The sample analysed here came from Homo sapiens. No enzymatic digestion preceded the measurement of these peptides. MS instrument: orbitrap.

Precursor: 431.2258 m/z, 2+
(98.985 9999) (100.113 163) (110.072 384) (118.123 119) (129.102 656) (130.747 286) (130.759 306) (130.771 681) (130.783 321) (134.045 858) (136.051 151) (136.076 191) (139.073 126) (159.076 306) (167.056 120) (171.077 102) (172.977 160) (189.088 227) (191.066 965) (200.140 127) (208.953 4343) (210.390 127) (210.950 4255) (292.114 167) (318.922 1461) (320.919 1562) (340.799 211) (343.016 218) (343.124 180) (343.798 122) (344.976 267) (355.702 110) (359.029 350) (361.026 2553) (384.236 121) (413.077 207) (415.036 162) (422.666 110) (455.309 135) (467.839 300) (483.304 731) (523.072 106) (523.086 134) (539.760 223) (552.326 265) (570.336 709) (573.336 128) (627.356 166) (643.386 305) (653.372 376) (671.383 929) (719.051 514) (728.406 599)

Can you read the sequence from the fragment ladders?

The 2+ precursor at m/z 431.2258 corresponds to a neutral mass of 860.437 Da.

Beginning at water plus a proton (19.018), read the y ions from the C-terminus:
y1 134.045: +115.027 = D
y2 191.066: +57.021 = G
y3 292.114: +101.048 = T
Interval from the last y ion to the full peptide (MH+): 569.33 = residues not identified by this step

b ladder, read from the N-terminal end, beginning with a proton (1.007):
b(n) 384.236: +383.229 = residues not identified by this step
b(n) 483.304: +99.068 = V
b(n) 570.336: +87.032 = S
b(n) 671.383: +101.047 = T
b(n) 728.406: +57.023 = G
End of the b ladder to MH+ - H2O: 115.03 = D

That gives (383.229 Da)VSTGD; these steps do not settle the rest.

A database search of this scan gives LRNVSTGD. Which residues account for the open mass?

- LRN: calculated 383.228, observed 383.229
Its calculated mass is 860.435 Da, and the precursor gives 860.437.

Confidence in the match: secure, 99%
What each peak is: 134.05 (y1), 191.07 (y2), 292.11 (y3), 384.24 (b3), 483.30 (b4), 570.34 (b5), 671.38 (b6), 728.41 (b7), 552.33 (b5-H2O), 653.37 (b6-H2O), 355.70 (b7-H2O^2+), 455.31 (a4), 643.39 (a6)